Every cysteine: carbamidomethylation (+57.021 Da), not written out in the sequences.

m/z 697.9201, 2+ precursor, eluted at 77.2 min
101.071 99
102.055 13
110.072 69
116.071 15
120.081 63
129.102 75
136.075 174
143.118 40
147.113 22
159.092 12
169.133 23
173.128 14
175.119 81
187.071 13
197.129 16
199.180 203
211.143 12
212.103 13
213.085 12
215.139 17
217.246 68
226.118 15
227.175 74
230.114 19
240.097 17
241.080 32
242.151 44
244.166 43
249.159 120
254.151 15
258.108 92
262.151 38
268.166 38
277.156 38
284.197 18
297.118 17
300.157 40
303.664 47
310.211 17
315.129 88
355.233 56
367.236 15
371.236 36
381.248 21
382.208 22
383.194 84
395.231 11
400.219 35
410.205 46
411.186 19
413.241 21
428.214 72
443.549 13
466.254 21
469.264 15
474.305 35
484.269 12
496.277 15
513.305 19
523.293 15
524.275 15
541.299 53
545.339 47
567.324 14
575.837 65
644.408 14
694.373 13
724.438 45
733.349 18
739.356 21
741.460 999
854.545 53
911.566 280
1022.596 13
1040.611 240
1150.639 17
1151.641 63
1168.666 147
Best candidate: LIQEGIPVALVSR
Assignment confidence: 99%
Explained intensity: 71%
Backbone bonds with an ion: 10 of 12
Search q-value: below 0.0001
From protein: asparaginase (IGS65_009295, A0AAX1K279)
Residues: 249-261
Organism: Streptococcus mutans
Observed mass: 1393.826 Da
Order not shown by the fragments: L10-V11
Ions assigned:
m/z 175.119: y1
m/z 262.151: y2
m/z 474.305: y4
m/z 545.339: y5
m/z 644.408: y6
m/z 741.460: y7
m/z 371.236: y7^2
m/z 854.545: y8
m/z 911.566: y9
m/z 1040.611: y10
m/z 1168.666: y11
m/z 227.175: b2
m/z 355.233: b3
m/z 541.299: b5
m/z 724.438: y7-NH3
m/z 1022.596: y10-H2O
m/z 1151.641: y11-NH3
m/z 575.837: y11-H2O^2
m/z 524.275: b5-NH3
m/z 199.180: a2
m/z 513.305: a5
m/z 169.133: int PV-CO
m/z 187.071: int EG
m/z 197.129: int PV
m/z 211.143: int IP
m/z 230.114: int QE-CO
m/z 240.097: int QE-H2O
m/z 242.151: int IQ
m/z 258.108: int QE
m/z 268.166: int GIP
m/z 284.197: int VAL
m/z 297.118: int QEG-H2O
m/z 300.157: int EGI
m/z 310.211: int IPV
m/z 315.129: int QEG
m/z 367.236: int GIPV
m/z 381.248: int IPVA
m/z 428.214: int IQEG
m/z 101.071: immonium Q
m/z 102.055: immonium E

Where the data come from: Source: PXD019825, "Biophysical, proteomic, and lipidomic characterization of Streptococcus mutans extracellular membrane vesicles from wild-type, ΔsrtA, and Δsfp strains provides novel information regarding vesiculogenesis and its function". Origin (species): Streptococcus mutans serotype C. The sample: material: cytoplasmic membrane; medium: Terleckyj defined medium; genotype: wild type. The proteins were cleaved with trypsin. Tandem mass spectra were obtained on Q Exactive HF.